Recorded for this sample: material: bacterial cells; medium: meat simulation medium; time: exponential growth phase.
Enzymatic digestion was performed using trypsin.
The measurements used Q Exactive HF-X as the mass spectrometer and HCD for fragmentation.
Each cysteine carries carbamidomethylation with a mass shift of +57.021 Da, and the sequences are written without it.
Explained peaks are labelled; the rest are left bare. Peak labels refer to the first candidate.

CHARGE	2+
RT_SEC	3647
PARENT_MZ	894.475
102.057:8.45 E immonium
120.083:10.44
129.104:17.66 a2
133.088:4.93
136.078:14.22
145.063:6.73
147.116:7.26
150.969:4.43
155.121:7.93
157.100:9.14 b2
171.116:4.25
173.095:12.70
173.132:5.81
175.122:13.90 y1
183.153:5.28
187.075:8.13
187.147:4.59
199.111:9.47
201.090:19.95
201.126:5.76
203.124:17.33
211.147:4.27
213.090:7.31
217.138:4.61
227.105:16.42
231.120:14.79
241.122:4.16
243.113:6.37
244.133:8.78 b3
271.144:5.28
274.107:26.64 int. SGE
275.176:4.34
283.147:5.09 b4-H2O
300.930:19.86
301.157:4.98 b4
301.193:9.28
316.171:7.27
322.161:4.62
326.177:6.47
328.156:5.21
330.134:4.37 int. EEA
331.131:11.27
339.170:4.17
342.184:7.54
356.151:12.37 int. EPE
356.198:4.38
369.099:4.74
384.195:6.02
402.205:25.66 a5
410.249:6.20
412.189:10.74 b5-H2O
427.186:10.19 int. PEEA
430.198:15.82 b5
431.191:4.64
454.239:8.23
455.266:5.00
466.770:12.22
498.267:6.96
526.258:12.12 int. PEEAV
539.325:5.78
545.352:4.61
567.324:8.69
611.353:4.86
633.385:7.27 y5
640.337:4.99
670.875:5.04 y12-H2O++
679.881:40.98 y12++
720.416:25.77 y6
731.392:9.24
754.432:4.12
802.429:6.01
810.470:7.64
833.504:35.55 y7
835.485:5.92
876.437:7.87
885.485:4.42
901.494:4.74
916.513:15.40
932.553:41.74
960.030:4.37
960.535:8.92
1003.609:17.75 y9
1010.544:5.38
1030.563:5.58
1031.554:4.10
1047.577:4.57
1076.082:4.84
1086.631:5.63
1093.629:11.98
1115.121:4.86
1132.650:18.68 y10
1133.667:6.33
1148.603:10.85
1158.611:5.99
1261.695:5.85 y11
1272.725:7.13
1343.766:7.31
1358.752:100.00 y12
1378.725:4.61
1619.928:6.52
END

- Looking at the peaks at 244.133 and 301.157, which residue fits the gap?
  A gap of 57.024 fits glycine (G), residue mass 57.021.

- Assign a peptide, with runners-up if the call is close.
  GVSGEPEEAVISTMLLR (99%)

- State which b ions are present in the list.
  b2, b3, b4 and b5.

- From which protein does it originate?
  Ribonuclease R (rnr, A0AAW9JXW4, Carnobacterium maltaromaticum), residues 528 to 544.

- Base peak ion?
  Ion: y12. m/z: 1358.752. Corresponds to the last 12 residues (PEEAVISTMLLR), charge 1+.

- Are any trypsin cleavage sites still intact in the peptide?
  Zero missed sites.